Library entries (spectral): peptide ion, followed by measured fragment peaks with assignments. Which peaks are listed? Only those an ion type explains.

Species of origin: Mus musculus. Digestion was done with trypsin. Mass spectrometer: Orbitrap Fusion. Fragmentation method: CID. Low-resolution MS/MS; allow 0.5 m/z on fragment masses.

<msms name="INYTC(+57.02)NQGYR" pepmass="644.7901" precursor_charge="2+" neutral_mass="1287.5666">
<masses>228.30 338.27 391.32 395.32 475.33 492.32 531.46 588.43 636.16 637.43 797.53 877.33 898.34 899.42 1061.35 1062.36</masses>
<heights>131 35 110 130 39 51 343 178 999 76 299 33 337 139 280 148</heights>
<label>"b2" "y2" "b3" "y3" "b4-NH3" "b4" "y8++" "y9++" "precursor-H2O++" "y5" "y6" "b7-NH3" "y7" "y7 isotope" "y8" "y8 isotope"</label>
</msms>
Confidence: firm, 99%